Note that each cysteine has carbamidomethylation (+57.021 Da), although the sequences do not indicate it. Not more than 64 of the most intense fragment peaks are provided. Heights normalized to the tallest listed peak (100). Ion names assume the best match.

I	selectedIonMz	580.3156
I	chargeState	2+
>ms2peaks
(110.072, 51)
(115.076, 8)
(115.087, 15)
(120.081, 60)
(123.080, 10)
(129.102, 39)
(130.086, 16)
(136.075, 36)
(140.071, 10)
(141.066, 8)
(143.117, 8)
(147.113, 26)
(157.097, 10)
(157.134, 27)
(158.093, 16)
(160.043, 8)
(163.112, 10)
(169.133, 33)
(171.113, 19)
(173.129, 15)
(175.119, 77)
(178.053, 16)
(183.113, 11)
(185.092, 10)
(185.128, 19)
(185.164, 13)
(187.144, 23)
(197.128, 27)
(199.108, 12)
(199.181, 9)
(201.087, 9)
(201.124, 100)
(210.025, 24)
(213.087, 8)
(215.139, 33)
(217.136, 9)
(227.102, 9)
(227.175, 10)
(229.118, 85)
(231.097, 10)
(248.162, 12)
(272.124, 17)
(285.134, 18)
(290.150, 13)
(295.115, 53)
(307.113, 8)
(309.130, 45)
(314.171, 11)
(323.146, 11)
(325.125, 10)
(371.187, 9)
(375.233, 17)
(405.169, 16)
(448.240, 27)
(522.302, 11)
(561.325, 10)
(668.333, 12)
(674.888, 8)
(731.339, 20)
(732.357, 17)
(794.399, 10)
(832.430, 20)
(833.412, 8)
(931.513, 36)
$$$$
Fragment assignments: 201.124 is a2, 229.118 is b2, 129.102 is y1-H2O, 931.513 is y9, 448.240 is y4, 147.113 is y1, 832.430 is y8, 272.124 is VGD internal, 130.086 is y1-NH3, 248.162 is y2, 314.171 is LAE internal, 561.325 is y5
First choice: VEVGDVLAETK 99%
Molecular formula: C50H86N12O19; Theoretical neutral mass: 1158.6132 Da; Backbone bonds with an ion: 6 of 10; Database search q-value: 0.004; Observed mass: 1158.617 Da

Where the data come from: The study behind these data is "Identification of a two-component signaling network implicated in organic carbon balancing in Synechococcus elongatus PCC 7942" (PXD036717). Material from Synechococcus elongatus PCC 7942 = FACHB-805 was analysed. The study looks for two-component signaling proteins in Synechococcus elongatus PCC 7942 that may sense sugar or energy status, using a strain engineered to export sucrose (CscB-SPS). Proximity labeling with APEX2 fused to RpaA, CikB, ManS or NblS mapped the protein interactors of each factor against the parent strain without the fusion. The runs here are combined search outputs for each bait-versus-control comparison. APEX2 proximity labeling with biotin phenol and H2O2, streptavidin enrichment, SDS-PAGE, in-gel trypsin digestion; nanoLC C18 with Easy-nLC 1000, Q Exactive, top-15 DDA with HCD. The sample: strain: PCC 7942; material: cells; genotype: sucrose export strain (CscB-SPS); extract: streptavidin-enriched biotinylated proteins; comparison: RpaA-APEX2 bait versus parent strain without fusion. The enzyme used for digestion was trypsin. Instrument | Q Exactive. Peaks come from MaxQuant's processed lists, in which most multiply charged fragments are given as 1+.